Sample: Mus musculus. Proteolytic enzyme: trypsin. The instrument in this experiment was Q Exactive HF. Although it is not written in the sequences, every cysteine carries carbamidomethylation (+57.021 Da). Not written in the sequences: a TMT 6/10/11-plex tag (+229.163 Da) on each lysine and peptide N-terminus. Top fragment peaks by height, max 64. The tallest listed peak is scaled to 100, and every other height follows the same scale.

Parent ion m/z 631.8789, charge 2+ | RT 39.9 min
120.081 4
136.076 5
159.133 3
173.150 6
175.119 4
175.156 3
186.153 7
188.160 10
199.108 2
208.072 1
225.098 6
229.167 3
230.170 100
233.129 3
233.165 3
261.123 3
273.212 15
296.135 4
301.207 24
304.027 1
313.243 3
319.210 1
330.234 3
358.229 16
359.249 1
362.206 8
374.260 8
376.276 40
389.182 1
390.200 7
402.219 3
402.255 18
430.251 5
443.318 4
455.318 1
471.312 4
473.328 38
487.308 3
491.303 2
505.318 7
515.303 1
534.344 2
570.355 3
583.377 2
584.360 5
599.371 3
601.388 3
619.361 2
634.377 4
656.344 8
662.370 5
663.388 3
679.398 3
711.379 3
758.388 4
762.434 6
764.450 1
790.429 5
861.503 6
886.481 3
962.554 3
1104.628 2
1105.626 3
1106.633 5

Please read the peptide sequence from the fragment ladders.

Charge 2+ and m/z 631.8789 put the neutral mass of the precursor at 1261.743 Da.

From the C-terminus, the y series, with water plus one proton (19.018) as its origin:
y1 376.276: +357.258 = K(+229.16)
y2 473.328: +97.052 = P
y3 601.388: +128.060 = Q
y4 764.450: +163.062 = Y
y5 861.503: +97.053 = P
y6 962.554: +101.051 = T
From the last y ion to the intact peptide (MH+): 300.20 = A with the terminal +229.16

b ladder from the N-terminus, baseline proton = 1.007:
b1 301.207: +300.200 = A with the terminal +229.16
b2 402.255: +101.048 = T
b4 662.370: +260.115 = a mass that would fit L/I + M(+15.99), or P + Y
b5 790.429: +128.059 = Q
Taking water and the last b ion from MH+ leaves 454.31 = a mass that would fit K(+229.16) + P

Matched peptide: ATPYQPK. Calculated mass: 1261.744 Da.

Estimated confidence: almost certain, 99%
Matched peaks: 136.08 imm(Y); 230.17 intact tag; 273.21 a1; 301.21 b1; 359.25 y1-NH3; 374.26 a2; 376.28 y1; 389.18 internal PYQ; 402.26 b2; 455.32 y2-H2O; 471.31 a3; 473.33 y2; 583.38 y3-H2O; 584.36 y3-NH3; 601.39 y3; 634.38 a4; 662.37 b4; 762.43 a5; 764.45 y4; 790.43 b5; 861.50 y5; 962.55 y6